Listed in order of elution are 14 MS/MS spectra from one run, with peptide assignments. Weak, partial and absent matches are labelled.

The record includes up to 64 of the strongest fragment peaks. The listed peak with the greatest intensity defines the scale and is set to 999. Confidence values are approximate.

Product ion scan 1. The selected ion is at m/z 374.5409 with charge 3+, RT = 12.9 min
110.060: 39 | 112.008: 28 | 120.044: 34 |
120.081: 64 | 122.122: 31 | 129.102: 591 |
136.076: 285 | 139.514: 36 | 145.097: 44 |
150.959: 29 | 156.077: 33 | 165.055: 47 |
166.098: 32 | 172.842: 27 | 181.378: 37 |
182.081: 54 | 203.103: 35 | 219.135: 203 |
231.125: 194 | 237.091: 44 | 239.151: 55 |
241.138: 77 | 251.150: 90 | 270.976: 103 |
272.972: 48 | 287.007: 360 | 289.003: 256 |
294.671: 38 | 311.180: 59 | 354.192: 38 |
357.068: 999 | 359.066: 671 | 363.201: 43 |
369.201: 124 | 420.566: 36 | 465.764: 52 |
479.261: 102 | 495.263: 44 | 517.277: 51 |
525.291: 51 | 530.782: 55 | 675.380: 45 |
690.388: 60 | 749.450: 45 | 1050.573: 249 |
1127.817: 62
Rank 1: no reliable match

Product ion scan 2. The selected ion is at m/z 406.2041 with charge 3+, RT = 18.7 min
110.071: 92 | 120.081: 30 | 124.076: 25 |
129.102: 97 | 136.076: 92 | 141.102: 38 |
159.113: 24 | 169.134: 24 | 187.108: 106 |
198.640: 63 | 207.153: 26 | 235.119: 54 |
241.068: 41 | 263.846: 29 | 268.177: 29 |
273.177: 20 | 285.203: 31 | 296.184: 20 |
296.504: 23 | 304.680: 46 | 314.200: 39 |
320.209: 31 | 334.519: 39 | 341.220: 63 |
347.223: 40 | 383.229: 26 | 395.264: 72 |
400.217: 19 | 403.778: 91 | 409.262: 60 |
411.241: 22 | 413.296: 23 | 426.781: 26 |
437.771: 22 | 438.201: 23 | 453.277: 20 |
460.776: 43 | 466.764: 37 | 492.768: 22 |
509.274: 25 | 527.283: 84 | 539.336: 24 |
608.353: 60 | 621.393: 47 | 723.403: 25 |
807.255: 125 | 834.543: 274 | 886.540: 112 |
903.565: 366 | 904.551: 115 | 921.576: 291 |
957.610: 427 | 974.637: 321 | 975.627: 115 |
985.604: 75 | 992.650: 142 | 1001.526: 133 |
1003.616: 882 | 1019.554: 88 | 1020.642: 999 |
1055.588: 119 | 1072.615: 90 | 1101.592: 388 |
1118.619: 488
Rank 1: unidentified

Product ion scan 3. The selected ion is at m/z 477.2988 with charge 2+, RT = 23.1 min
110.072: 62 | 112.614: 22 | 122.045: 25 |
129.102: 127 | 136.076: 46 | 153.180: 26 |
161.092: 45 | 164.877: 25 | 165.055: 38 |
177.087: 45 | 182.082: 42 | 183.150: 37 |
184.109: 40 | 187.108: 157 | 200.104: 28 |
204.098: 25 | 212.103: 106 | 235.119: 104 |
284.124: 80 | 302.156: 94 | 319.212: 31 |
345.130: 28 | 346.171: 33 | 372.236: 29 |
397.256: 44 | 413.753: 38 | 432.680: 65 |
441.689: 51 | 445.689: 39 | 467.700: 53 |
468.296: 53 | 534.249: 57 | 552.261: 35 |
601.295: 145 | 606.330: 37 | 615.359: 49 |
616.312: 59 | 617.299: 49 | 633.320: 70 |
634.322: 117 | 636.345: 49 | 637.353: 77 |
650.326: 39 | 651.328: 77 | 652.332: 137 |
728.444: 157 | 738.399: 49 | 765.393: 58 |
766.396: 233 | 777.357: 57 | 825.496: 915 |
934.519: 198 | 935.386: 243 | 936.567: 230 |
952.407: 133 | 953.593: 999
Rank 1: KPLQRGIAA
Conf.: 0.90
Modifications: none
Elemental formula: C42H76N14O11
Bonds covered: 4 of 8
Taxon: Homo sapiens
Order taken from the database: Q4-I7
Explained peaks: precursor 953.593, y8 825.496, y7 728.444, precursor-18^2 468.296, y6 615.359, y2 161.092, b7^2 397.256

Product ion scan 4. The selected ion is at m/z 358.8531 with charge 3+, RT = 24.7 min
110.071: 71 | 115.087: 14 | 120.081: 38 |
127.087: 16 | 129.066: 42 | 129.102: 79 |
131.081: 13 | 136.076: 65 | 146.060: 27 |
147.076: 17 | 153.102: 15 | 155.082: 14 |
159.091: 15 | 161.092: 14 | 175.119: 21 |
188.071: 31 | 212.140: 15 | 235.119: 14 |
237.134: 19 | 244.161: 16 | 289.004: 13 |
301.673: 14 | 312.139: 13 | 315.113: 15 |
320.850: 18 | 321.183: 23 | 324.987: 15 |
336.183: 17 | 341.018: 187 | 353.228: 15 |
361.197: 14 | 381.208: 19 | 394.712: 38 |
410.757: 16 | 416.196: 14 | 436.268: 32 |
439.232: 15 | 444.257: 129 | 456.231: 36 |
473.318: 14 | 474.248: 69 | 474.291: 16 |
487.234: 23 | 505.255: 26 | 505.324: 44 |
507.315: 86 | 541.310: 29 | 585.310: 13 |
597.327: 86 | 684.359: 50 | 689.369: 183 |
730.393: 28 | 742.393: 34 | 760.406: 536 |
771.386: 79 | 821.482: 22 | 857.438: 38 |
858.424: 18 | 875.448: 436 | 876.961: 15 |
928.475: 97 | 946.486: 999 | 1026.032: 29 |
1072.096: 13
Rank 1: QAGGELKSSTP
Conf.: 0.40
Explained peaks: y10 946.486, y9 875.448, y10-18 928.475, b8 771.386, b7 684.359, int(AG) 129.066, y9-18 857.438, y7^2 381.208, b9 858.424

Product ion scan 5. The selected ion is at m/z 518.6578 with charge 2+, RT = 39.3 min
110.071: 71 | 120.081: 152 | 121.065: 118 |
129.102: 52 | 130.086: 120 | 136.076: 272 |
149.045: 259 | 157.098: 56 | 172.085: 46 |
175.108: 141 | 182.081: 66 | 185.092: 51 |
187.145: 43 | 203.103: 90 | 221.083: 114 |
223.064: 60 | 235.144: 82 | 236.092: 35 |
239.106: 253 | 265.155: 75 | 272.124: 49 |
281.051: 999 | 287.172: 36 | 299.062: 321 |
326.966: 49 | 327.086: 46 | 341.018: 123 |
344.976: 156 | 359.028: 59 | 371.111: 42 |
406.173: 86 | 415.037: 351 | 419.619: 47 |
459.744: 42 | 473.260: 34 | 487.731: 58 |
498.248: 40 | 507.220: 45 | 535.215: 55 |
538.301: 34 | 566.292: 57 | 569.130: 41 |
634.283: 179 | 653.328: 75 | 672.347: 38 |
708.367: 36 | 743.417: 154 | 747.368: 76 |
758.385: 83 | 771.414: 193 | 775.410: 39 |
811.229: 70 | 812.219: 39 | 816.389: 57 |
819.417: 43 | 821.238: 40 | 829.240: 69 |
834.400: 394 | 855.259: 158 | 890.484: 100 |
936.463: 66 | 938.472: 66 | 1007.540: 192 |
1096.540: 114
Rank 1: CSDMDECSF
Conf.: 0.45
Explained peaks: imm F 120.081
Likely also present: TTSIVEHSY (2+), giving y1 182.081, b2 203.103, y3 406.173, y4 535.215, y5 634.283, y6 747.368, y7 834.400

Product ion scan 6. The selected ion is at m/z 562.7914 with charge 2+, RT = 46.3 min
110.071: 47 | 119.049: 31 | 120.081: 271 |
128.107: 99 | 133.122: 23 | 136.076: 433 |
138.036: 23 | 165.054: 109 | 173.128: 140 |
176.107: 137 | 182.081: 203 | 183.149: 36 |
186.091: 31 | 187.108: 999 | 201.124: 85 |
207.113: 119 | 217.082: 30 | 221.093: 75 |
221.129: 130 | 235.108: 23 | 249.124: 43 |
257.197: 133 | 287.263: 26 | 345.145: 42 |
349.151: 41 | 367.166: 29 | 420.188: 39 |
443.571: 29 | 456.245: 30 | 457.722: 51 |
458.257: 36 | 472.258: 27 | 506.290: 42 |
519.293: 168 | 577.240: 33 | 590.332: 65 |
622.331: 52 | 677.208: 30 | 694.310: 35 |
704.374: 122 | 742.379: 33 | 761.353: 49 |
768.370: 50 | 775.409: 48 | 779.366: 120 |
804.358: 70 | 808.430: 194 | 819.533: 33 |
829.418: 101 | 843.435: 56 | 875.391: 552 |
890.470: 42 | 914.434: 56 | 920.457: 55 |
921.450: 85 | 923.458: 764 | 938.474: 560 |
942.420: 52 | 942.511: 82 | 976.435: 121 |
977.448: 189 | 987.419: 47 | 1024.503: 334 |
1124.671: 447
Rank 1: YANAKGIGYPA
Conf.: 0.75
Explained peaks: y2 187.108, b9 938.474, imm Y 136.076, a2 207.113, b9-17 921.450, b9-18 920.457, b8 775.409, y9 890.470, b3 349.151, b4 420.188, b2 235.108

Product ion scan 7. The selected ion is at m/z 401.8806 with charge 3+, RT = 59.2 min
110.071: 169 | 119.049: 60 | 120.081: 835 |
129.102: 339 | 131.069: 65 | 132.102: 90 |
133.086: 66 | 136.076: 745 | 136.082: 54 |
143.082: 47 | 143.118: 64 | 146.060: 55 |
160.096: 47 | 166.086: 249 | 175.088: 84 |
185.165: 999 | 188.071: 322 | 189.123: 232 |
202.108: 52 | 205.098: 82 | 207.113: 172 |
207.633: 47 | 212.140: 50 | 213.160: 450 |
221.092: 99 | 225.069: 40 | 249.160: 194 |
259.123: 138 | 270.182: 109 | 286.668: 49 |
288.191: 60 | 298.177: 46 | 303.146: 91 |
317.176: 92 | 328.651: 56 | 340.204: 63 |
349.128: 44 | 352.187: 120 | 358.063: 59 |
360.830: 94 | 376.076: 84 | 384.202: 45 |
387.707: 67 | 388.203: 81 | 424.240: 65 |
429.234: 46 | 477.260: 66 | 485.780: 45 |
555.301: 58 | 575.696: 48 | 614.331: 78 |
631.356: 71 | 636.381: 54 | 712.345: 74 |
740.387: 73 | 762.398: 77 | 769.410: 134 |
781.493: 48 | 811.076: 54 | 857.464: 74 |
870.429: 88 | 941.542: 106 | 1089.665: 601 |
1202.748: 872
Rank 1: not identified

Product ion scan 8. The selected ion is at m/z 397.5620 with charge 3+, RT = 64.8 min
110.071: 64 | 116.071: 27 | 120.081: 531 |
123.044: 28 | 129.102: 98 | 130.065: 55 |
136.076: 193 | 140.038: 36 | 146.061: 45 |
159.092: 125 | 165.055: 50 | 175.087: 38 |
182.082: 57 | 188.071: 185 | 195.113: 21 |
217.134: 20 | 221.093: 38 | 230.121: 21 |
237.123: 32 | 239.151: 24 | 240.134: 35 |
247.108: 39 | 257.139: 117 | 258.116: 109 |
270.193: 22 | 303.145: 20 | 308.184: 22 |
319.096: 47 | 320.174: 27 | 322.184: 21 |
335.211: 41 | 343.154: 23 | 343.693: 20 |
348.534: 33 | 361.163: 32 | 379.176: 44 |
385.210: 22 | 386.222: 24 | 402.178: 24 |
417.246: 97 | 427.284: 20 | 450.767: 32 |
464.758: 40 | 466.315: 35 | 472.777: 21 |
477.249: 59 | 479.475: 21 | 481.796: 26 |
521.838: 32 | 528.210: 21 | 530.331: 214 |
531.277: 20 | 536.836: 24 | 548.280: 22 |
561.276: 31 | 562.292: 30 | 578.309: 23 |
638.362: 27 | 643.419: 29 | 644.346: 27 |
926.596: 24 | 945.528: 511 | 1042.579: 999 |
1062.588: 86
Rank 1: no peptide assigned

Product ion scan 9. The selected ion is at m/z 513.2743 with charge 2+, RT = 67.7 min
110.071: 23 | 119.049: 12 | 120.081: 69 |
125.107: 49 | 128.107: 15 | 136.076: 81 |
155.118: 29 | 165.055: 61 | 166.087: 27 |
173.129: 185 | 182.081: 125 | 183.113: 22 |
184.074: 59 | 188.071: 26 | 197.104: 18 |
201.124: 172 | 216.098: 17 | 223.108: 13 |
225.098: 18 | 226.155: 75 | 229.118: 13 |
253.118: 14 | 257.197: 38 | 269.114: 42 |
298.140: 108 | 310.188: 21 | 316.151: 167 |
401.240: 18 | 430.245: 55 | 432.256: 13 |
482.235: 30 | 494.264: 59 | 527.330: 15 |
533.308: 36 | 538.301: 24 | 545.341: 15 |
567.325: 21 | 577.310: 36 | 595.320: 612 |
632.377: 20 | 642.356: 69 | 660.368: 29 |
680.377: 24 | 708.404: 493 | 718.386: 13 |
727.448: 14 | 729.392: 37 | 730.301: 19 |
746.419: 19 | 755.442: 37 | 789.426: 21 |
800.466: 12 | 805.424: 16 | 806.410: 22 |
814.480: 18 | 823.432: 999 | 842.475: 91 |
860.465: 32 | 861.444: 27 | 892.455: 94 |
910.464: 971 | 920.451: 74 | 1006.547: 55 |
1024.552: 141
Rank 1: no reliable match
Seems to contain ions of: LSDLGRLSY (2+), giving y1 182.081, b2 201.124, y2 269.114, b3 316.151, y4 538.301, y5 595.320, b6 642.356, y6 708.404, b7 755.442, y7 823.432, b8 842.475, y8 910.464

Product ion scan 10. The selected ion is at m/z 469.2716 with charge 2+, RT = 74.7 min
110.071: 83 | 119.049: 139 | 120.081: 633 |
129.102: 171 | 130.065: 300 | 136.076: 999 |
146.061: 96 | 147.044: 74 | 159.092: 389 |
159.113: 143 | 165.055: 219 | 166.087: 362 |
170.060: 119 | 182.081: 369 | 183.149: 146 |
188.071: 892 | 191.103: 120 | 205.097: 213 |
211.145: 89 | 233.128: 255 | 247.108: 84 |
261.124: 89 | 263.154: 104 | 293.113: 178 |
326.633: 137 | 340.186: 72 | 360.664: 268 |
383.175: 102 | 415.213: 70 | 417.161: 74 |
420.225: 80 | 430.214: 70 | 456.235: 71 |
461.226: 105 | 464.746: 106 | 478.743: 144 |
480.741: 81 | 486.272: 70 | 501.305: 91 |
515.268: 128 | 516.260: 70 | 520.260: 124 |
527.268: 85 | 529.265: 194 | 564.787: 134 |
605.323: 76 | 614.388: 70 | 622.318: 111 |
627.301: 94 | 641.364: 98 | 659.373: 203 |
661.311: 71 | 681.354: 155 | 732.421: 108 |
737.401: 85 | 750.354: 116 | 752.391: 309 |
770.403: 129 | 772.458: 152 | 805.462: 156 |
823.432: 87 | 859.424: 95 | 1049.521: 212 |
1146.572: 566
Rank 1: ASKLTSALF
Conf.: 0.55
Explained peaks: imm F 120.081, y1 166.087, b7 659.373, b8 772.458, b7-18 641.364, b5 501.305

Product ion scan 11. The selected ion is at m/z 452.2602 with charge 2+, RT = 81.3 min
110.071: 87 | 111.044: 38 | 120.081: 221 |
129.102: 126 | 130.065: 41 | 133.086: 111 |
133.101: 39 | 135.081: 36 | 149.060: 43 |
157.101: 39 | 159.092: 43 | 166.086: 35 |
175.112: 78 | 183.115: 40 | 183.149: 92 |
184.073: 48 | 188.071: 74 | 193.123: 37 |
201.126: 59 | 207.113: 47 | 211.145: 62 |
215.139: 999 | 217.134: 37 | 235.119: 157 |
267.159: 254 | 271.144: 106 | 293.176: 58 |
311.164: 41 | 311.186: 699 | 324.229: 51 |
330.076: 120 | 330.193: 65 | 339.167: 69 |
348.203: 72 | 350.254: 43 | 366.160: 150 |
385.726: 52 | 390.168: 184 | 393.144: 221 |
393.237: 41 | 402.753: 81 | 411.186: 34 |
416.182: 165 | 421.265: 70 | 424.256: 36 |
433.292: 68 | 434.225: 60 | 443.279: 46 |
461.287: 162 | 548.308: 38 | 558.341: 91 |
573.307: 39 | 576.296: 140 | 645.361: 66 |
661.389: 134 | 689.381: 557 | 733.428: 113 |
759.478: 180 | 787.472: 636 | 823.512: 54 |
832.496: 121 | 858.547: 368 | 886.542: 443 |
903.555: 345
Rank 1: no reliable match

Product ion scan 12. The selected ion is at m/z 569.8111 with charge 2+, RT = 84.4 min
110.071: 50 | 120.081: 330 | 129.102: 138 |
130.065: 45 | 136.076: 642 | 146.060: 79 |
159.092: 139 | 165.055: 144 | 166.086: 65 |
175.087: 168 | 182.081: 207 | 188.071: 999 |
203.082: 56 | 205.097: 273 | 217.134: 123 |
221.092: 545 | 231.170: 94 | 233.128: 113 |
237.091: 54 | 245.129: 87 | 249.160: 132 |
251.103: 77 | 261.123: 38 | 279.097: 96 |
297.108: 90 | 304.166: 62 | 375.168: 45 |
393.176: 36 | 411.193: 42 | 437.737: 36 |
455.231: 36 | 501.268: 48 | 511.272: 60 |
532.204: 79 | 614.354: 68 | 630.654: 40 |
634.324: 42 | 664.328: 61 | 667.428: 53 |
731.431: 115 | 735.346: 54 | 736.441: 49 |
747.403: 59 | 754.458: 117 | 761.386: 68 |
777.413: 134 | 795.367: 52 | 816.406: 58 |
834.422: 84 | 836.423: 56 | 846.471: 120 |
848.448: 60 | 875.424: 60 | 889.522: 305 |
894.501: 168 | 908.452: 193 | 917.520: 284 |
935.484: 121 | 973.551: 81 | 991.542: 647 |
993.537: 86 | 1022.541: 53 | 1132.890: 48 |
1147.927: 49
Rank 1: FPYSGDKILV
Conf.: 0.95
Modifications: none
Elemental formula: C55H83N11O15
Bonds covered: 6 of 9
Taxon: Homo sapiens
Order taken from the database: S4-K7
Explained peaks: y9 991.542, imm Y 136.076, imm F 120.081, b8 908.452, y8 894.501, a2 217.134, y7 731.431, y2 231.170, b2 245.129, b9^2 511.272, b7 795.367

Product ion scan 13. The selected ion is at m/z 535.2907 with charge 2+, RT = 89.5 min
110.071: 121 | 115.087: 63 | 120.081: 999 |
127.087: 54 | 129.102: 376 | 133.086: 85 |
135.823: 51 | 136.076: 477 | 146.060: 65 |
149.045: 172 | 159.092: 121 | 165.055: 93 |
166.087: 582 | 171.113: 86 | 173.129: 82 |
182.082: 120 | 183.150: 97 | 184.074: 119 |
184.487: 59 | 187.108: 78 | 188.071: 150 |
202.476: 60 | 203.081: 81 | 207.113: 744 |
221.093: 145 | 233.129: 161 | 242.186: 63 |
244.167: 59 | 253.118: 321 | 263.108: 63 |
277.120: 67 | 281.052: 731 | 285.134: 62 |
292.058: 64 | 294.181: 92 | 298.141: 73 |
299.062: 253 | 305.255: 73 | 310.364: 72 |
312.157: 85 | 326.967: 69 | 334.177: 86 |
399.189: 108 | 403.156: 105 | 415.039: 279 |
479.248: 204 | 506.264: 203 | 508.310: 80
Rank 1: no reliable match

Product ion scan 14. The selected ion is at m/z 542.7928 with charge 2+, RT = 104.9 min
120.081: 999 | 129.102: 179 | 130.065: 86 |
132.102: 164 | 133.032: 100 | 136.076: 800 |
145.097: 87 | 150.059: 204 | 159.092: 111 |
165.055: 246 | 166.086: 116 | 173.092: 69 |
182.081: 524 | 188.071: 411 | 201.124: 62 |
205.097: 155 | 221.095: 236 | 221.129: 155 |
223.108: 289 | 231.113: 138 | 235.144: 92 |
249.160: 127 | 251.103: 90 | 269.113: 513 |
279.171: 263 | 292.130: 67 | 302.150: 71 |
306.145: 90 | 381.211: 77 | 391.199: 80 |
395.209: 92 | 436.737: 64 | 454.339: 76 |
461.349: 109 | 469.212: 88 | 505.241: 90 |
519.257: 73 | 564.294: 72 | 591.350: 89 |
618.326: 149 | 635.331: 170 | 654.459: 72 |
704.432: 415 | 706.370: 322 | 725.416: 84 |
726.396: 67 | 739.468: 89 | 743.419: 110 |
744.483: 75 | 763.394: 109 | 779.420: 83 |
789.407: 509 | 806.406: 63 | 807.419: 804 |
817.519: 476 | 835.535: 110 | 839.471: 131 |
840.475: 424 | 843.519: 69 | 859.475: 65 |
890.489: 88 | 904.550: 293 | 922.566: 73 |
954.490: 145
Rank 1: not identified
Seems to contain ions of: YSLKVLLSY (2+), giving y1 182.081, b2 251.103, y2 269.113, b5 591.350, b6 704.432, b7 817.519, b8 904.550, y8 922.566

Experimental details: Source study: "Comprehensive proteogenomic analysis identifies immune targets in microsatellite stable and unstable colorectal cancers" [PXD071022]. The sample under study is from Homo sapiens. Sample details: material: primary tumor tissue (colon); clinical group: colorectal adenocarcinoma; extract: HLA class I peptides (W6/32 immunoprecipitation). Prep note: protease digestion skipped. Spectrometer: Orbitrap Ascend.